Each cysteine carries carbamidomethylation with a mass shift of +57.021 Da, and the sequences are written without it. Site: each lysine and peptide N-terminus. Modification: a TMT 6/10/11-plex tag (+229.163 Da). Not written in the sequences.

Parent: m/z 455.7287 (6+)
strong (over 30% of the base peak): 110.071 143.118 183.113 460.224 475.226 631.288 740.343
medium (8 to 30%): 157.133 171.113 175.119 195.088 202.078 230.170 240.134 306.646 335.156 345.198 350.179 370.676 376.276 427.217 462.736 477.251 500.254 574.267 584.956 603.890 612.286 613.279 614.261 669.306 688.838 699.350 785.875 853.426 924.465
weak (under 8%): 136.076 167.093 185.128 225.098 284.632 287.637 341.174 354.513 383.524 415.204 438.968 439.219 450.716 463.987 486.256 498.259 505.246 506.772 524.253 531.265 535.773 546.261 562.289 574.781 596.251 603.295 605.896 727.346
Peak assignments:
110.071  imm(H)
143.118  GL-CO internal
157.133  LA-CO internal
167.093  GH-CO internal
171.113  GL internal
175.119  y(1)
185.128  LA internal
195.088  GH internal
225.098  SH internal
230.170  whole tag
306.646  y(5)++
335.156  y(6)++
354.513  y(10)+++
370.676  y(7)++
383.524  y(11)+++
427.217  y(8)++
462.736  y(9)++
475.226  y(4)
505.246  y(14)+++
524.253  y(15)+++
531.265  y(10)++
574.781  y(11)++
612.286  y(5)
613.279  b(4)-NH3
669.306  y(6)
688.838  y(13)++
740.343  y(7)
785.875  y(15)++
853.426  y(8)
924.465  y(9)
Matches: {"NDNGLAVVM(ox)GHEVSHALAGHGNER": "98%"}
Modifications: oxidation on M9; Formula: C110[13C]4H182N37[15N]O38S; Monoisotopic mass: 2728.3302 Da; Precursor error: -0.6 ppm; Cleavages seen: 12 of 23; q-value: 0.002; Observed mass: 2728.329 Da; Residues the ladder does not order: N1-M9, E12-V13, G21-E23

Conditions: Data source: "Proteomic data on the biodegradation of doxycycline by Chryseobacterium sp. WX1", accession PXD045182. Source organism: Chryseobacterium sp. P567. Recorded for this sample: strain: WX1; material: cells; time: 24 h; medium: doxycycline degradation medium. The enzyme used for digestion was trypsin. Acquisition: HCD on Orbitrap Exploris 480.